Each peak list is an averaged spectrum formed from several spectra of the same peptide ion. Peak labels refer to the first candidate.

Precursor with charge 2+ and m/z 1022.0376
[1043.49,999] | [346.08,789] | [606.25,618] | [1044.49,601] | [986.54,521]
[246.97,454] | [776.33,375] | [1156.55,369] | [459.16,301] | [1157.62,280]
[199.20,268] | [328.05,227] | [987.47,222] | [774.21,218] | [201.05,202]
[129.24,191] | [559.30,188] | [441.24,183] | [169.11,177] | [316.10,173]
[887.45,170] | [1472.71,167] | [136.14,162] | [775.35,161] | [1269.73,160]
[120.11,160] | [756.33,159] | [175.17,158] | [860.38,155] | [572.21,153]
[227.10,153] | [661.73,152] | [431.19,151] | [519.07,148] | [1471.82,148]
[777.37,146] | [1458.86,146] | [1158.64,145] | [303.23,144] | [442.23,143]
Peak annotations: y4 at 519.07; y5 +S at 606.25; y7 +GI at 776.33; y9 +PI at 986.54; y10 +G at 1043.49; y11 +L at 1156.55; y12 +I at 1269.73; y14 +SD at 1471.82; b2 +MD at 246.97; b3 +V at 346.08; b4 +L at 459.16; b5 +L at 572.21; b7 +SD at 774.21; b8 +I at 887.45; b3-18 at 328.05; b4-18 at 441.24; b7-18 at 756.33; a4 at 431.19; y7+i at 777.37; y9+i at 987.47; y10+i at 1044.49; y11+i at 1157.62; y14+i at 1472.71
ID: MDVLLSDILGPIGISQDEK
Match probability: 0.99
Elemental formula: C89H151N21O31S | Monoisotopic mass: 2042.0606 Da | Share of listed intensity explained: 72% | Backbone bonds with an ion: 11 of 18

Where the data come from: Material from Zea mays was analysed. The technique used to fragment the peptides was HCD. Fragment tolerance: 0.5 m/z.